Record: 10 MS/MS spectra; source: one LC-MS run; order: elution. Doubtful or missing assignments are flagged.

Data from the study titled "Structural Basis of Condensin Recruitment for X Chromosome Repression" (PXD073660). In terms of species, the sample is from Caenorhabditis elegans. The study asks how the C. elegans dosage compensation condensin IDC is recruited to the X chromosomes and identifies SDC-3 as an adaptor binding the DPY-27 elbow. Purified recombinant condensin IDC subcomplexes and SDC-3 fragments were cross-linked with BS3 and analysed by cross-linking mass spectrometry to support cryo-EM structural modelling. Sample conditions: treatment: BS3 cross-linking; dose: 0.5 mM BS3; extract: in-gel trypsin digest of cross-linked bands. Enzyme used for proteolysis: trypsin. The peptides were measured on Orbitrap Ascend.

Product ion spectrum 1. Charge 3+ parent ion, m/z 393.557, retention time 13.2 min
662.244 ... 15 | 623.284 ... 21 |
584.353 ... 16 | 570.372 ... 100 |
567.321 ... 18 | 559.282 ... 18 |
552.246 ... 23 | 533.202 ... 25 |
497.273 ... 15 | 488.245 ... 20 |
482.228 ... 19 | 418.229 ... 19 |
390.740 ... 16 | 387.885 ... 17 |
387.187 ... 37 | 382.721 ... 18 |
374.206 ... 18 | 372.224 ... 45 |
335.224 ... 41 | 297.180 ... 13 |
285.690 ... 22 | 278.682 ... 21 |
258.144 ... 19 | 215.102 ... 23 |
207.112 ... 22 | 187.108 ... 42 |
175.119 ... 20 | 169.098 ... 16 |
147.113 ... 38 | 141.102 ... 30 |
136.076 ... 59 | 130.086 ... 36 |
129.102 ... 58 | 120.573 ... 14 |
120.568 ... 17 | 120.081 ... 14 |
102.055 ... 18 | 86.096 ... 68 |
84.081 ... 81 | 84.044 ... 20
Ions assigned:
84.08  imm(K-17)
86.10  imm(L/I)
129.10  y1-18
372.22  parent-64^3+
147.11  y1
130.09  y1-17
84.04  imm(E-18)
418.23  y4-64
482.23  y4
567.32  b4-17
102.06  imm(E)
387.89  parent-17^3+
584.35  b4
497.27  y8^2+
Leading candidate: K(+57.02)RELIM(+15.99)STK
ID confidence: 0.35

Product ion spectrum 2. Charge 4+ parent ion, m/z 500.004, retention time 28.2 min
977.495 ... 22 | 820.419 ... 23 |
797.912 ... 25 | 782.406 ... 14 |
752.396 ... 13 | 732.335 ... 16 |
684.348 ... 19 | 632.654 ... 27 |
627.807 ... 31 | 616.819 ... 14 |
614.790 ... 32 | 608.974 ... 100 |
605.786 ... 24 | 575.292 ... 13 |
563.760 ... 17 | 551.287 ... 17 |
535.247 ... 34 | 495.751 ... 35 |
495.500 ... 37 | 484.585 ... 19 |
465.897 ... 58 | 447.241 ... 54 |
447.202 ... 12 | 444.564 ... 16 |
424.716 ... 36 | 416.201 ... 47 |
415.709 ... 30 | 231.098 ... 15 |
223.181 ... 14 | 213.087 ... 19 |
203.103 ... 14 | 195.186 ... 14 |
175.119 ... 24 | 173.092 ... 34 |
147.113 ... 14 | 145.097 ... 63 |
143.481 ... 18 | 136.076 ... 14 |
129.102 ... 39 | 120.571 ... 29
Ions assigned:
608.97  y15^3+
145.10  a2
416.20  y7-17^2+
495.50  parent-18^4+
424.72  y7^2+
495.75  parent-17^4+
173.09  b2
535.25  y5
627.81  y10^2+
415.71  y7-18^2+
632.65  y16^3+
797.91  y13^2+
175.12  y1
213.09  int. TE-18
684.35  y11^2+
563.76  y9^2+
231.10  int. TE
203.10  int. TE-28
136.08  imm(Y)
575.29  b10^2+
Leading candidate: TATENLIKYDQK(+57.02)SSADR
ID confidence: 0.70

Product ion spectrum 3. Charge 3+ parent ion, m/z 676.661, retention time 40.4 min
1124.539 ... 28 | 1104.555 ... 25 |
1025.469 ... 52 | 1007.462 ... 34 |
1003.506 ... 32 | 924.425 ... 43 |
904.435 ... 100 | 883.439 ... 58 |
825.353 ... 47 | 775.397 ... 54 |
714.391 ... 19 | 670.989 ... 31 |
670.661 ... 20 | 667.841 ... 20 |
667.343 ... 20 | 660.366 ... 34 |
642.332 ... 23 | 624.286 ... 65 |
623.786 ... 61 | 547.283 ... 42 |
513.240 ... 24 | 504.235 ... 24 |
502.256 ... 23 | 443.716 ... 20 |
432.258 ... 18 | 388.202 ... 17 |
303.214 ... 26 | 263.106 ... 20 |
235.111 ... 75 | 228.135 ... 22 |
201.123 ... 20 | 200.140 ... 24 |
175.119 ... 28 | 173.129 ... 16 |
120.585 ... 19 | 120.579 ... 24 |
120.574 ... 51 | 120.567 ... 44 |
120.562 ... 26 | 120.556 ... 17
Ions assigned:
904.44  y7
235.11  a2
883.44  y14^2+
775.40  y6
1025.47  b8
825.35  b6
924.43  b7
547.28  y4
660.37  y5
1007.46  b8-18
1003.51  y8
670.99  parent-17^3+
175.12  y1
1124.54  b9
303.21  y2
1104.56  y9
504.24  b8-18^2+
513.24  b8^2+
502.26  y8^2+
201.12  int. VT
263.11  b2
670.66  parent-18^3+
443.72  y7-18^2+
432.26  y3
388.20  y6^2+
173.13  int. VT-28
Leading candidate: M(+31.99)VNYREVTVEDLDEKR
ID confidence: 0.85
Theoretical neutral mass: 2026.9630 Da
Matched intensity: 68%
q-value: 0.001
Protein: Chromosome condensation protein dpy-27 (dpy-27, P48996)

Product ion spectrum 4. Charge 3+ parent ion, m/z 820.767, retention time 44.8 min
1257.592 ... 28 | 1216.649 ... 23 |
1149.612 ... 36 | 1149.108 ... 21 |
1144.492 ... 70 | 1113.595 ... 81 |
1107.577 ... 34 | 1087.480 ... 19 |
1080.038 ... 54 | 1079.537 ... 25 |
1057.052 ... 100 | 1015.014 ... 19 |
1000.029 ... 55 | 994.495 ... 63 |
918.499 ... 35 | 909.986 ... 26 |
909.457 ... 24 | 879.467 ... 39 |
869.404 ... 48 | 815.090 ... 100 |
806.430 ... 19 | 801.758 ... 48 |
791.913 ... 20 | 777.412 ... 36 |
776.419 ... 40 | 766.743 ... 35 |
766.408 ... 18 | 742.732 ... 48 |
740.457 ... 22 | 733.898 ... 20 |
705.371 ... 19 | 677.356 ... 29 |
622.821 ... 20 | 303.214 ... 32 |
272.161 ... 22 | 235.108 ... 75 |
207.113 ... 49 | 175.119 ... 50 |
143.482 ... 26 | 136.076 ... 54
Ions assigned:
815.09  parent-17^3+
1057.05  y16^2+
1113.60  y17^2+
235.11  b2
994.50  y7
1000.03  y15^2+
1080.04  b17^2+ isotope
136.08  imm(Y)
175.12  y1
207.11  a2
742.73  y17^3+
776.42  y12^2+
879.47  y6
1149.61  y18^2+ isotope
766.74  y18^3+ isotope
918.50  y14^2+
1107.58  y8
303.21  y2
677.36  b11^2+
909.99  y14-17^2+
1079.54  b17^2+
909.46  b7
1216.65  b10
1149.11  y18^2+
622.82  y9^2+
733.90  b12^2+
1015.01  b16^2+
766.41  y18^3+
Leading candidate: YALNYQRPPLHIDK(+57.02)FDEKR
ID confidence: 0.50
Not ruled out: YALNYQRPPLHIDKFD(+57.02)EKR - 0.20
The doubt is over which residue is modified.

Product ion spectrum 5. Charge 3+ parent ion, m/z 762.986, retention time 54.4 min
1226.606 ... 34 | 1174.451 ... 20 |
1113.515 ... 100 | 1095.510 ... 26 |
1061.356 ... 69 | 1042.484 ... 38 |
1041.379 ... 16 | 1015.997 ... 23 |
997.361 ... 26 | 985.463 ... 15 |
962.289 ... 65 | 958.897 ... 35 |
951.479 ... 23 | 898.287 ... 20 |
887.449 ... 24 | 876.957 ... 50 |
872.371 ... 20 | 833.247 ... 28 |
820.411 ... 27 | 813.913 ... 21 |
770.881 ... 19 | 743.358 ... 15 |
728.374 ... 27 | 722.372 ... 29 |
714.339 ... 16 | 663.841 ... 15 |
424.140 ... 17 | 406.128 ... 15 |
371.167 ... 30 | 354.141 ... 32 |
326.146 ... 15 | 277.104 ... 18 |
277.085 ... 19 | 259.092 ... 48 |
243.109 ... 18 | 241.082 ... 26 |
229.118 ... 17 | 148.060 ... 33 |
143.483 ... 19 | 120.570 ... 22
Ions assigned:
1113.52  b13
1061.36  y8
962.29  y7
259.09  y2-18
1042.48  b12
1226.61  b14
148.06  y1
354.14  b5-17
371.17  b5
833.25  y6
997.36  y8-64
1095.51  b13-18
898.29  y7-64
1174.45  y9
872.37  b10
277.09  int. EM(+15.99)
277.10  y2
243.11  b4
229.12  int. DL
424.14  y3
406.13  y3-18
985.46  b11
Leading candidate: GAGGQPTTSDLGAIVEEEEM(+15.99)EE + a sodium ion in place of a proton (+21.982 Da) (site open)
ID confidence: 0.90
Protein: Condensin complex subunit dpy-26 (dpy-26, G5EGE9)

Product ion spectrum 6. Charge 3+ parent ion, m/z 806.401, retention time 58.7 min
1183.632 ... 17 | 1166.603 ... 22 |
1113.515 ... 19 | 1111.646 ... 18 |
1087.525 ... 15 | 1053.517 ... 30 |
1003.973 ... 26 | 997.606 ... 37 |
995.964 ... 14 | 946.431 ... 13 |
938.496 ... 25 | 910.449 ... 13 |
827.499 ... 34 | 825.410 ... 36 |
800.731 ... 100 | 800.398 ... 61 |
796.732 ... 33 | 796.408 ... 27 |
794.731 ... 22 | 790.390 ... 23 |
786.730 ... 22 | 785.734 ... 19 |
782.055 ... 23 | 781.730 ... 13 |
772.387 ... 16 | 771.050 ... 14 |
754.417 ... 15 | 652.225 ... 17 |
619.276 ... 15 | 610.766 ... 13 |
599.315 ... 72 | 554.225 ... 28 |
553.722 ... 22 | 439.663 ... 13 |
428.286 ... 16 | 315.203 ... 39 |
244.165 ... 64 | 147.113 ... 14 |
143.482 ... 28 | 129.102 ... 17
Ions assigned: -
Leading candidate: unassigned

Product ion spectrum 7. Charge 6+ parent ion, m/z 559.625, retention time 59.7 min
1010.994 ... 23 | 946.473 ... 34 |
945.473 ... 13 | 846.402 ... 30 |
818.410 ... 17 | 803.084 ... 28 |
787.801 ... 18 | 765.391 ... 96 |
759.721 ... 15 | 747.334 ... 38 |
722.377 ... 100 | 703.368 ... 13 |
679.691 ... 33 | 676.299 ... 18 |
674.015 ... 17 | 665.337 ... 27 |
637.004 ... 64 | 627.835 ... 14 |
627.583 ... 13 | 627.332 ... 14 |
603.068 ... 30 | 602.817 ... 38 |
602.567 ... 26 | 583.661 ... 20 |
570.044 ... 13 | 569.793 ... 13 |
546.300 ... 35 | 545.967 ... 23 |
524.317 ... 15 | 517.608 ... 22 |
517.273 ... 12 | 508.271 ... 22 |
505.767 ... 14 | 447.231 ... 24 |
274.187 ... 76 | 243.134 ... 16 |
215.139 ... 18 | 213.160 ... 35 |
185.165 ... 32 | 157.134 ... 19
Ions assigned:
722.38  y18^3+
765.39  y19^3+
274.19  y2
637.00  y15^3+
747.33  b7
546.30  y13^3+ isotope
213.16  int. VL
946.47  b9 isotope
679.69  y16^3+
185.17  int. VL-28
846.40  b8
803.08  y20^3+
545.97  y13^3+
508.27  y12^3+
583.66  y14^3+
215.14  int. LE-28
676.30  b6
818.41  a8
243.13  int. LE
703.37  y17^3+
945.47  b9
Leading candidate: ASIQEM(+15.99)AVVLEGAQC(+57.02)IIGYRVDRLHHDVR via the M+1 peak
ID confidence: 0.90
Theoretical neutral mass: 3350.6976 Da
Matched intensity: 67%
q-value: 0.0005
Protein: Condensin complex subunit dpy-26 (dpy-26, G5EGE9)

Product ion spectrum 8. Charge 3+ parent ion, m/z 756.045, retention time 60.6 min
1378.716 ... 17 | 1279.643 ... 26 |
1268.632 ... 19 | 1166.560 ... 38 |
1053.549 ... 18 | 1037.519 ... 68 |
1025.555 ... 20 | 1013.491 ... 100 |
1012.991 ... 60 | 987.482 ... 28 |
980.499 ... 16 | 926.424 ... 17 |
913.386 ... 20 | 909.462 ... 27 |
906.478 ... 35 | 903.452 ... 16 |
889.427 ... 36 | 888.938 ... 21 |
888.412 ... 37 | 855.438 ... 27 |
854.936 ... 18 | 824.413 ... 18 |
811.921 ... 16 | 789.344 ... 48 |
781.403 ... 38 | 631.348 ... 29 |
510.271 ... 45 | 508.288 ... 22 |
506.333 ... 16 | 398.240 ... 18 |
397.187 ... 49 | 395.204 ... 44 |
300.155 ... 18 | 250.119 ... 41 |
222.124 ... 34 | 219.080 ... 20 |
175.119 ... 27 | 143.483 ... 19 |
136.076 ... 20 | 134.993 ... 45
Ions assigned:
1037.52  y9
789.34  b7
395.20  y3
1166.56  y10
781.40  y6
888.41  b8
987.48  b9
909.46  y7
175.12  y1
1279.64  y11
508.29  y4
136.08  imm(Y)
300.16  int. LEG
824.41  b8-64
1378.72  y12
980.50  y8
Leading candidate: (+42.01)-ASIQEM(+15.99)AVVLEGAQC(+57.02)IIGYR
ID confidence: 0.25

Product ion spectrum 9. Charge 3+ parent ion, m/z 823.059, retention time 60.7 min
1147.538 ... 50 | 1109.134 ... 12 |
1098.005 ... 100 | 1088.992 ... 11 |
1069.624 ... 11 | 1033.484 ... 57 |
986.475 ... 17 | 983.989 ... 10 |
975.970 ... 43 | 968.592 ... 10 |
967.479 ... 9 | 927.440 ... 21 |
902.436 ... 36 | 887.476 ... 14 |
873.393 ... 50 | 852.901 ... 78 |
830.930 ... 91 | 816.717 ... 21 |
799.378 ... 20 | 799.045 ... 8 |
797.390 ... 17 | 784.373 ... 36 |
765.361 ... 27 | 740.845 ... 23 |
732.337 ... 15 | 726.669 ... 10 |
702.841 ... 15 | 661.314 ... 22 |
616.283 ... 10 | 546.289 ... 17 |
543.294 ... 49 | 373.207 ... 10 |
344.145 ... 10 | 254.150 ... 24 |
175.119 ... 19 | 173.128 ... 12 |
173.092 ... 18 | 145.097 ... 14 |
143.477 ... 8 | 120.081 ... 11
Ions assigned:
1098.01  y17^2+
852.90  y13^2+
1033.48  y16^2+
1147.54  y18^2+
873.39  y7
975.97  y15^2+
902.44  y14^2+
784.37  y12^2+
765.36  y18^3+
254.15  b3-18
740.85  b12^2+
661.31  y5
816.72  parent-18^3+
799.38  y19^3+ isotope
175.12  y1
173.09  b2
797.39  b13^2+
986.48  y8
546.29  y4
732.34  b12-17^2+
702.84  y11^2+
145.10  a2
1088.99  y17-18^2+
120.08  imm(F)
344.15  int. VED
799.05  y19^3+
Leading candidate: ATVEDFVHYFRDIPDDEIER via the M+1 peak
ID confidence: 0.99
Theoretical neutral mass: 2465.1499 Da
Matched intensity: 73%
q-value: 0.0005
Protein: Condensin complex subunit dpy-26 (dpy-26, G5EGE9)

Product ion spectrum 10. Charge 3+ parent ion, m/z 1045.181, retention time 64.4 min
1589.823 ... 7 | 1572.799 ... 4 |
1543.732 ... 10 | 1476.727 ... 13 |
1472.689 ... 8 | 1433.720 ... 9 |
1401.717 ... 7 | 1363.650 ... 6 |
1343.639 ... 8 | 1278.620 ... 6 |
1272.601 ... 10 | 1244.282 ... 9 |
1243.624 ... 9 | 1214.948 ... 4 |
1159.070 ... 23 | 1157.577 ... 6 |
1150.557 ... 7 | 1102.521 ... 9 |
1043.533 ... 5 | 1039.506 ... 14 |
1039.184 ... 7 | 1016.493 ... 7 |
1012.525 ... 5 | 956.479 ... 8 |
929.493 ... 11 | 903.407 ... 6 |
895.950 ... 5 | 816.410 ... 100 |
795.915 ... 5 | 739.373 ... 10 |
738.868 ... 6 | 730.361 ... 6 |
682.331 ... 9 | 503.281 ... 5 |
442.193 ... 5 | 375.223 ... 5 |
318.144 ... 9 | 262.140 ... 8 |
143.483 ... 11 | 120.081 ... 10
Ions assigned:
816.41  y7
1159.07  b22^2+
1476.73  b14
929.49  y8
1272.60  y11
120.08  imm(F)
1543.73  y14
739.37  b14^2+ isotope
682.33  b13^2+
1102.52  b21^2+
1472.69  y13
262.14  y2
1343.64  y12
1039.18  parent-17^3+
1150.56  b22-17^2+
1589.82  b15
1157.58  y10
730.36  b14-17^2+
738.87  b14^2+
1363.65  b13
1043.53  y9
375.22  y3
503.28  y4
442.19  int. PSEQ
1572.80  b15-17
Leading candidate: NNDGLSGFKSITEIIAEADNNIPSEQIDK via the M+1 peak
ID confidence: 0.90
Theoretical neutral mass: 3131.5259 Da
Matched intensity: 72%
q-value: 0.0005
Protein: Condensin complex subunit 1 (dpy-28, Q9U2M1)